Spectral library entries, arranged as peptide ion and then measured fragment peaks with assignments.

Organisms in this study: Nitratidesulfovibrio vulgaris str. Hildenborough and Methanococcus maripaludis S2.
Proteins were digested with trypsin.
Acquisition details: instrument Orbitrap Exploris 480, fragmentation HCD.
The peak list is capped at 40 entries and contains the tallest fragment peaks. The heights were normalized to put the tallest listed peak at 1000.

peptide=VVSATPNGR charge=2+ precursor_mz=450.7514
m/z: 110.072 | I: 39
m/z: 112.087 | I: 27 immonium R-NH3
m/z: 113.072 | I: 23
m/z: 120.081 | I: 46
m/z: 129.103 | I: 114
m/z: 130.087 | I: 23
m/z: 131.082 | I: 48
m/z: 136.076 | I: 36
m/z: 147.114 | I: 47
m/z: 158.093 | I: 32 y1-NH3
m/z: 171.150 | I: 454 a2
m/z: 175.120 | I: 239 y1
m/z: 199.145 | I: 173 b2
m/z: 249.162 | I: 43
m/z: 256.095 | I: 29
m/z: 272.647 | I: 29 y5(2+)
m/z: 274.105 | I: 34
m/z: 287.152 | I: 112
m/z: 304.179 | I: 89
m/z: 321.158 | I: 36
m/z: 322.188 | I: 258
m/z: 364.651 | I: 29
m/z: 372.723 | I: 26
m/z: 386.662 | I: 53
m/z: 416.235 | I: 32
m/z: 417.259 | I: 41
m/z: 426.216 | I: 52 y4-NH3
m/z: 428.696 | I: 38
m/z: 433.222 | I: 34
m/z: 434.211 | I: 62
m/z: 440.232 | I: 31
m/z: 443.238 | I: 195 y4
m/z: 516.335 | I: 57
m/z: 544.286 | I: 98 y5
m/z: 615.324 | I: 119 y6
m/z: 629.415 | I: 37
m/z: 684.347 | I: 55 y7-H2O
m/z: 702.356 | I: 1000 y7
m/z: 744.441 | I: 75
m/z: 801.423 | I: 76 y8
Match confidence: 99%

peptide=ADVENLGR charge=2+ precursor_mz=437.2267
m/z: 110.072 | I: 393
m/z: 120.081 | I: 60
m/z: 129.103 | I: 89
m/z: 141.066 | I: 169
m/z: 159.077 | I: 166 a2
m/z: 175.120 | I: 122 y1
m/z: 187.072 | I: 235 b2
m/z: 187.107 | I: 109
m/z: 201.124 | I: 87 internal-VE-CO
m/z: 229.119 | I: 72 internal-VE
m/z: 232.141 | I: 126 y2
m/z: 233.166 | I: 49
m/z: 239.115 | I: 85
m/z: 240.136 | I: 78
m/z: 258.146 | I: 71 a3
m/z: 286.140 | I: 65 b3
m/z: 344.196 | I: 49 y6(2+)
m/z: 345.226 | I: 107 y3
m/z: 380.741 | I: 49
m/z: 419.228 | I: 84
m/z: 428.242 | I: 202
m/z: 428.749 | I: 59
m/z: 442.242 | I: 49 y4-NH3
m/z: 459.269 | I: 590 y4
m/z: 472.324 | I: 48
m/z: 473.324 | I: 50
m/z: 474.325 | I: 60
m/z: 515.295 | I: 97
m/z: 516.298 | I: 133
m/z: 570.301 | I: 127 y5-H2O
m/z: 571.290 | I: 75 y5-NH3
m/z: 573.388 | I: 56
m/z: 588.312 | I: 1000 y5
m/z: 613.406 | I: 98
m/z: 635.389 | I: 202
m/z: 687.381 | I: 538 y6
m/z: 736.437 | I: 256
m/z: 746.421 | I: 135
m/z: 775.480 | I: 65
m/z: 802.410 | I: 221 y7
Match confidence: 99%

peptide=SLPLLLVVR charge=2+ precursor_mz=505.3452
m/z: 120.081 | I: 13
m/z: 128.107 | I: 15
m/z: 129.102 | I: 18
m/z: 173.109 | I: 13
m/z: 173.129 | I: 621 a2
m/z: 175.119 | I: 58 y1
m/z: 183.129 | I: 19
m/z: 183.149 | I: 424 internal-LP-CO
m/z: 201.123 | I: 110 b2
m/z: 211.118 | I: 12
m/z: 211.144 | I: 348 internal-LP
m/z: 227.176 | I: 18 internal-LL
m/z: 257.163 | I: 17 y2-NH3
m/z: 274.188 | I: 43 y2
m/z: 298.177 | I: 36 b3
m/z: 299.062 | I: 15
m/z: 301.061 | I: 23
m/z: 324.183 | I: 15
m/z: 324.228 | I: 138 internal-LPL
m/z: 373.256 | I: 160 y3
m/z: 393.252 | I: 10 b4-H2O
m/z: 405.285 | I: 889 y7(2+)
m/z: 409.320 | I: 16
m/z: 411.263 | I: 13 b4
m/z: 417.034 | I: 20
m/z: 418.994 | I: 14
m/z: 437.313 | I: 49 internal-LPLL
m/z: 486.340 | I: 391 y4
m/z: 486.432 | I: 13
m/z: 487.197 | I: 10
m/z: 536.380 | I: 27 internal-PLLLV
m/z: 599.425 | I: 1000 y5
m/z: 635.450 | I: 11 internal-PLLLVV
m/z: 683.343 | I: 11
m/z: 712.509 | I: 444 y6
m/z: 792.545 | I: 15
m/z: 809.562 | I: 915 y7
Match confidence: 99%